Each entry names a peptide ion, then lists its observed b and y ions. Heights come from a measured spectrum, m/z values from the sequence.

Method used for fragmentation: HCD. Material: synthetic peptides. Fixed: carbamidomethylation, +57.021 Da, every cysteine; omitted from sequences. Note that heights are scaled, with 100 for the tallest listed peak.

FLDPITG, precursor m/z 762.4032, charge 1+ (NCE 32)
<pre>
mz:687.371 int:12 b6
mz:586.324 int:17 b5
mz:502.251 int:13 y5
mz:473.239 int:33 b4
mz:387.224 int:100 y4
mz:376.187 int:46 b3
mz:290.171 int:8 y3
mz:261.160 int:16 b2
mz:177.087 int:15 y2
</pre>

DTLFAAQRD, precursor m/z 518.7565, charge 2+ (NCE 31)
<pre>
mz:820.431 int:21 y7
mz:707.347 int:100 y6
mz:560.279 int:90 y5
mz:548.271 int:2 b5
mz:489.242 int:40 y4
mz:477.234 int:4 b4
mz:418.204 int:11 y3
mz:410.719 int:3 y7^2+
mz:354.177 int:4 y6^2+
mz:330.166 int:15 b3
mz:290.146 int:5 y2
mz:217.082 int:25 b2
</pre>

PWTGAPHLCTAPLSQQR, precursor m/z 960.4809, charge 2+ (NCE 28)
<pre>
mz:1636.822 int:3 y15
mz:1535.775 int:5 y14
mz:1407.716 int:100 y12
mz:1310.663 int:13 y11
mz:1192.557 int:24 b11
mz:1173.604 int:29 y10
mz:1060.520 int:48 y9
mz:1020.472 int:11 b9
mz:911.954 int:24 y16^2+
mz:900.490 int:14 y8
mz:860.441 int:28 b8
mz:818.915 int:70 y15^2+
mz:799.442 int:15 y7
mz:768.391 int:34 y14^2+
mz:747.357 int:22 b7
mz:739.880 int:10 y13^2+
mz:728.405 int:46 y6
mz:704.362 int:86 y12^2+
mz:655.835 int:4 y11^2+
mz:518.268 int:11 y4
mz:513.246 int:56 b5
mz:442.208 int:13 b4
mz:431.236 int:4 y3
mz:385.187 int:13 b3
mz:284.139 int:23 b2
mz:175.119 int:11 y1
</pre>

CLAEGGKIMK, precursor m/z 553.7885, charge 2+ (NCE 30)
<pre>
mz:960.464 int:6 b9
mz:946.539 int:7 y9
mz:833.455 int:100 y8
mz:829.424 int:7 b8
mz:762.418 int:32 y7
mz:716.340 int:3 b7
mz:633.375 int:32 y6
mz:576.354 int:4 y5
mz:474.202 int:5 b4
mz:473.773 int:4 y9^2+
mz:417.231 int:4 y8^2+
mz:391.237 int:4 y3
mz:345.159 int:28 b3
mz:278.153 int:9 y2
mz:274.122 int:43 b2
mz:147.113 int:18 y1
</pre>

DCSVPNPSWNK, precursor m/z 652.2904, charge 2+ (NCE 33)
<pre>
mz:1028.516 int:13 y9
mz:941.484 int:7 y8
mz:842.416 int:100 y7
mz:745.363 int:6 y6
mz:631.320 int:43 y5
mz:534.267 int:3 y4
mz:462.165 int:1 b4
mz:447.235 int:7 y3
mz:421.711 int:5 y7^2+
mz:363.097 int:21 b3
mz:276.065 int:29 b2
mz:261.156 int:7 y2
mz:147.113 int:3 y1
</pre>

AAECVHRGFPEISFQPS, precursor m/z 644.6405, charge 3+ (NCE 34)
<pre>
mz:1601.753 int:1 b14
mz:1454.685 int:2 b13
mz:1367.652 int:2 b12
mz:1254.568 int:5 b11
mz:1028.473 int:17 b9
mz:881.405 int:1 b8
mz:824.383 int:3 b7
mz:801.380 int:2 b14^2+
mz:727.846 int:15 b13^2+
mz:684.330 int:13 b12^2+
mz:668.282 int:3 b6
mz:627.788 int:36 b11^2+
mz:563.267 int:2 b10^2+
mz:514.740 int:14 b9^2+
mz:441.206 int:2 b8^2+
mz:432.155 int:2 b4
mz:272.124 int:3 b3
mz:203.103 int:100 y2
mz:143.081 int:4 b2
mz:106.050 int:2 y1
</pre>

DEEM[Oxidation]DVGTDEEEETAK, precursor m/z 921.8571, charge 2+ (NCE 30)
<pre>
mz:1322.559 int:17 y12
mz:1207.532 int:17 y11
mz:1108.464 int:100 y10
mz:1051.443 int:16 y9
mz:950.395 int:15 y8
mz:835.368 int:10 y7
mz:735.250 int:4 b6
mz:706.325 int:7 y6
mz:636.182 int:21 b5
mz:577.283 int:10 y5
mz:521.155 int:13 b4
mz:448.240 int:11 y4
mz:319.198 int:13 y3
mz:245.077 int:21 b2
mz:218.150 int:5 y2
mz:147.113 int:4 y1
</pre>

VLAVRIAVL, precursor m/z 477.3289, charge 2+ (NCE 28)
<pre>
mz:854.582 int:15 y8
mz:822.556 int:16 b8
mz:741.498 int:100 y7
mz:723.488 int:22 b7
mz:670.461 int:11 y6
mz:652.450 int:2 b6
mz:571.393 int:5 y5
mz:539.366 int:3 b5
mz:362.247 int:5 b7^2+
mz:326.729 int:2 b6^2+
mz:284.197 int:4 b3
mz:231.170 int:6 y2
mz:213.160 int:24 b2
mz:132.102 int:10 y1
</pre>

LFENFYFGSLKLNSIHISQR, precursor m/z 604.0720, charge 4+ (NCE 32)
<pre>
mz:1195.691 int:5 y10
mz:1067.596 int:21 y9
mz:1012.539 int:11 y17^2+
mz:955.518 int:29 y16^2+
mz:954.512 int:19 y8
mz:881.984 int:58 y15^2+
mz:840.469 int:12 y7
mz:800.452 int:100 y14^2+
mz:767.399 int:6 y19^3+
mz:753.437 int:9 y6
mz:726.918 int:79 y13^2+
mz:718.376 int:19 y18^3+
mz:704.370 int:3 b18^3+
mz:698.407 int:13 y12^2+
mz:675.362 int:12 y17^3+
mz:654.891 int:11 y11^2+
mz:651.314 int:4 b5
mz:640.353 int:47 y5
mz:637.348 int:15 y16^3+
mz:598.349 int:21 y10^2+
mz:588.325 int:22 y15^3+
mz:534.301 int:28 y9^2+
mz:533.970 int:16 y14^3+
mz:503.294 int:34 y4
mz:484.948 int:7 y13^3+
mz:477.759 int:3 y8^2+
mz:420.738 int:3 y7^2+
mz:390.202 int:35 b3
mz:377.222 int:6 y6^2+
mz:320.680 int:24 y5^2+
mz:303.178 int:5 y2
mz:261.160 int:40 b2
mz:175.119 int:10 y1
</pre>

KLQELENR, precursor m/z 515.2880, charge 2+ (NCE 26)
<pre>
mz:901.474 int:84 y7
mz:788.390 int:100 y6
mz:741.414 int:16 b6
mz:660.331 int:33 y5
mz:612.372 int:5 b5
mz:531.289 int:16 y4
mz:499.287 int:4 b4
mz:451.241 int:4 y7^2+
mz:418.204 int:9 y3
mz:394.698 int:5 y6^2+
mz:370.245 int:9 b3
mz:289.162 int:33 y2
mz:242.186 int:19 b2
mz:175.119 int:3 y1
</pre>